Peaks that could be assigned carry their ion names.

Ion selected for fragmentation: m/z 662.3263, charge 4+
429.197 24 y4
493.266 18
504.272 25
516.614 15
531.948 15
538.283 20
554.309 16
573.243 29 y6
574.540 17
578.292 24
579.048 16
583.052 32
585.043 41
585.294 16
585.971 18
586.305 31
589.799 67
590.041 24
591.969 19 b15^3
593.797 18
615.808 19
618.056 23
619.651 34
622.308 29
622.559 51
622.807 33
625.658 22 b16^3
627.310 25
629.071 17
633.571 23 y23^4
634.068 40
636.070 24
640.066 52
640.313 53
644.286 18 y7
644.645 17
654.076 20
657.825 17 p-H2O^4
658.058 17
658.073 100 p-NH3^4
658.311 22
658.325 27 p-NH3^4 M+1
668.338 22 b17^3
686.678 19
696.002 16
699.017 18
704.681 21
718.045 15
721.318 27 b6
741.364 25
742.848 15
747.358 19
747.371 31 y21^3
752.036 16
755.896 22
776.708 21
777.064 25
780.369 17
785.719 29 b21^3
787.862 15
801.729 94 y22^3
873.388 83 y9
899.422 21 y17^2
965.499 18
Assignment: DKYNAEKPKNAIHTYTQAGSHMAA
Confidence: fairly high, 90%
Not ruled out: none in contention
Mods: none
Molecular formula: C114H176N34O37S
Monoisotopic mass: 2645.2656 Da
Precursor error: +3.9 ppm
Share of listed intensity explained: 33%
Cleavages seen: 11 of 23
Neutral mass: 2645.276 Da

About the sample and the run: Species of origin: Mus musculus. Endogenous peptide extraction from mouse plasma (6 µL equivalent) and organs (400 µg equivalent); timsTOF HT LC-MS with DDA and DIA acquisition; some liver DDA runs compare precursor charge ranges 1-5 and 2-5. Conditions of this sample: material: liver; extract: endogenous peptide extract. Take into account that no protease digestion was applied to these peptides. The instrument was timsTOF HT.